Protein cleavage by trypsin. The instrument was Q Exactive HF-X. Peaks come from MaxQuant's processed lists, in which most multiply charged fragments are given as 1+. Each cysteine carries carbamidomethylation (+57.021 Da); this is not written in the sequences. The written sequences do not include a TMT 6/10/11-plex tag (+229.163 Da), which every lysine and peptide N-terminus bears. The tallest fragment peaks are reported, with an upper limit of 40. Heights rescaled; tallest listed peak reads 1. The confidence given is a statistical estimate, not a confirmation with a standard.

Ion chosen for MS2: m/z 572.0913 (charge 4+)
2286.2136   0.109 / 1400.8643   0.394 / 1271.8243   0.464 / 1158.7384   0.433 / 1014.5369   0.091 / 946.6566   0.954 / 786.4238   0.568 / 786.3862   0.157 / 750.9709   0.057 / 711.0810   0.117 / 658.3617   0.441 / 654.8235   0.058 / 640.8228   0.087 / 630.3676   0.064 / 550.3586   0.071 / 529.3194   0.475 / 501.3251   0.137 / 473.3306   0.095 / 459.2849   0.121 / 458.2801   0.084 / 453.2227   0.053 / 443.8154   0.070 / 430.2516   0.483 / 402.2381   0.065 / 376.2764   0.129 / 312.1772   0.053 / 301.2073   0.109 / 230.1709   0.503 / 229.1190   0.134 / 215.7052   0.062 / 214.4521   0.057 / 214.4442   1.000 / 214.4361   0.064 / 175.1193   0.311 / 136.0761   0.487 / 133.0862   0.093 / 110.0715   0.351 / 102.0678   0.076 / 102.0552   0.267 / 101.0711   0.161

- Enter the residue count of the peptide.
  14 amino acid residues.

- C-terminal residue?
  R (arginine).

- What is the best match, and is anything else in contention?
  AEVEQVELPDGKKR [very high]

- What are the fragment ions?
  imm(Q)	101.0711
imm(E)	102.0552
y1	175.1193
EV internal	229.1190
whole tag	230.1709
b1	301.2073
b2	430.2516
a3	501.3251
b3	529.3194
a4	630.3676
b4	658.3617
b5	786.4238
y4	946.6566
b7	1014.5369
y6	1158.7384
y7	1271.8243
y8	1400.8643

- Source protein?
  RNA-binding protein 28 (RBM28, Q9NW13), residues 654 to 667.

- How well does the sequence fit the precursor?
  Expected m/z 572.0913; deviation +0.1 ppm.

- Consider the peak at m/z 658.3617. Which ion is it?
  The ion b4 accounts for m/z 658.3617: the first 4 residues (AEVE), charge 1+.

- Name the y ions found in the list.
  y1, y4, y6, y7 and y8.